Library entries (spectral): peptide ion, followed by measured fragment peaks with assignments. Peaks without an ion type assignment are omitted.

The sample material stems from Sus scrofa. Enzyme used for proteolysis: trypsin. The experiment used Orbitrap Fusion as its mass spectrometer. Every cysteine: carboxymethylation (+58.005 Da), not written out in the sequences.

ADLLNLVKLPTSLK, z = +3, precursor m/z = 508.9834
669.940: 100 <y12^2>
786.510: 74 <y7>
545.331: 72 <y5>
613.399: 67 <y11^2>
885.577: 57 <y8>
727.455: 55 <y13^2>
556.857: 52 <y10^2>
187.071: 43 <b2>
658.415: 42 <y6>
341.218: 31 <int(LLN)>
129.102: 26 <y1-18>
201.123: 24 <int(SL)>
228.134: 24 <int(LN)>
1112.706: 23 <y10>
159.076: 22 <a2>
998.663: 20 <y9>
147.112: 19 <y1>
200.139: 14 <int(LN-28)>
499.834: 11 <y9^2>
440.288: 11 <int(LNLV)>
273.171: 10 <y5^2>
454.301: 10 <int(LLNL)>
300.156: 9 <b3>
260.196: 9 <y2>
229.117: 9 <int(DL)>
327.204: 9 <int(NLV)>
Reliability: firm, 99%